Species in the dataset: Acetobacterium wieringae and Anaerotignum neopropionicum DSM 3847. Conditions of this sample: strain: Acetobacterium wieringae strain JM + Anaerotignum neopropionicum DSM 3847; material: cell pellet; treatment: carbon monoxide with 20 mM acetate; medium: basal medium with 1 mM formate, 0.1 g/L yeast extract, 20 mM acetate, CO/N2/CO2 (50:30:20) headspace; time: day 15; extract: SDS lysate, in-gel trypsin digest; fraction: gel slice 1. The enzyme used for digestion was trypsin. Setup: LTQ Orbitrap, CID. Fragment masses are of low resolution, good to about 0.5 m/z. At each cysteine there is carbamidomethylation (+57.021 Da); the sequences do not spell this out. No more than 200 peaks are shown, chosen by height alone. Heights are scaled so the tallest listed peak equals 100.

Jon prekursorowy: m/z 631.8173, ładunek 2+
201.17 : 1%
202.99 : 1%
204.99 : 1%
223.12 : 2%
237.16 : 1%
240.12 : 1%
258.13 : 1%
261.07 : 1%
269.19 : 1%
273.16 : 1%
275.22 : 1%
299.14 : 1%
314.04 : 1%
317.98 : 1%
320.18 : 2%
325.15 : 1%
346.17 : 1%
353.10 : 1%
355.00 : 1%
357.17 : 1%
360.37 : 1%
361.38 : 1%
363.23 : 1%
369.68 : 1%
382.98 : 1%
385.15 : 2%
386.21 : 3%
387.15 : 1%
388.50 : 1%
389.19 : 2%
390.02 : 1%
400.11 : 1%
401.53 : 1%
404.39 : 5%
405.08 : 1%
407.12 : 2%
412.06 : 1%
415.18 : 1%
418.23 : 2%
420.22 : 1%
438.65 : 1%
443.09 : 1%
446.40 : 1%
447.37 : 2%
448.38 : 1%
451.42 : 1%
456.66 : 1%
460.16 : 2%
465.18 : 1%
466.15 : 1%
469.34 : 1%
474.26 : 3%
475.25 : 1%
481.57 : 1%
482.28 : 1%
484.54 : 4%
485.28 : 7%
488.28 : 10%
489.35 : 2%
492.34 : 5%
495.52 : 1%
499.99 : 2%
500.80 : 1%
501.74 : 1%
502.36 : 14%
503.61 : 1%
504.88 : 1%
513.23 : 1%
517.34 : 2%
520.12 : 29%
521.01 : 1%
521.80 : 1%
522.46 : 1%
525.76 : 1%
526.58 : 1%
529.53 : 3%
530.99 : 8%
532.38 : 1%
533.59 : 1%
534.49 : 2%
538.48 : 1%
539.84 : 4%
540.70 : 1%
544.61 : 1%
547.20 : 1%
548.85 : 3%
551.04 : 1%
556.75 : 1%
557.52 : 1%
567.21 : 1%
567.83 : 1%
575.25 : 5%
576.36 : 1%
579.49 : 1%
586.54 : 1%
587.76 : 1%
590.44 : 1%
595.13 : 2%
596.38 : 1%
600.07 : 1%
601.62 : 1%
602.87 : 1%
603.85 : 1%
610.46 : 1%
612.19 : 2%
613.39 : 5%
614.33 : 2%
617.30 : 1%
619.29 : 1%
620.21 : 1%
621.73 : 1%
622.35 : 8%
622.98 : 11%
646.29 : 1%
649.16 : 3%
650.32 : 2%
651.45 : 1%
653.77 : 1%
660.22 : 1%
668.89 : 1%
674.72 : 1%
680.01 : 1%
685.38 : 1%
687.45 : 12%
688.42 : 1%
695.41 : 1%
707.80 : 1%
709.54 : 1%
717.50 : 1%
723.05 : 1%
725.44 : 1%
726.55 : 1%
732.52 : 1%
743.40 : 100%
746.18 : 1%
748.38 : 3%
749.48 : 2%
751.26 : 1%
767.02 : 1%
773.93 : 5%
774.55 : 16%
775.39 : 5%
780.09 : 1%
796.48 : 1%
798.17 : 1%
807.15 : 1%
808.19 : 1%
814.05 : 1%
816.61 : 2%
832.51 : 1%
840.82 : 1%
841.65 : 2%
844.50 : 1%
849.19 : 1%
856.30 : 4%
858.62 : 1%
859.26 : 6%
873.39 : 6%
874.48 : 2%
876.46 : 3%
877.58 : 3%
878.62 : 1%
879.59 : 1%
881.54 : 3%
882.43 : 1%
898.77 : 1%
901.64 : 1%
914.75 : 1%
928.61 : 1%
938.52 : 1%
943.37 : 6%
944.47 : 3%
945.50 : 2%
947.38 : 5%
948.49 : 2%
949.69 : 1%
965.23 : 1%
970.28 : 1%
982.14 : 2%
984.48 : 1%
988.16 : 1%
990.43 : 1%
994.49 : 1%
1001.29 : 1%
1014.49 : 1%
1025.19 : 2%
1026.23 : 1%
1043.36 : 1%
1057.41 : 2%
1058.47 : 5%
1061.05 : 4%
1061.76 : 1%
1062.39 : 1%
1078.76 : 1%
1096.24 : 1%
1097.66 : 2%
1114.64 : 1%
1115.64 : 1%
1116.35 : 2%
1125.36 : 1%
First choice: GFDSLPEIEQK (prob. 99%)
PTMs: none
Formula: C56H87N13O20
Theoretical neutral mass: 1261.6190 Da
Precursor error: +0.8 ppm
Intensity explained: 40%
Backbone bonds with an ion: 7 of 10
Neutral mass: 1261.620 Da
Order not fixed by the main ion series: G1-F2, P6-E7, E9-Q10
Ion assignments:
y3-H2O: 386.21
y3-H2O M+1: 387.15
b5-H2O: 502.36
y4: 517.34
b5: 520.12
b5 M+1: 521.01
precursor-H2O^2: 622.98
y6: 743.40
y7: 856.30
b8: 859.26
y8: 943.37
y8 M+1: 944.47
y9: 1058.47
b10: 1116.35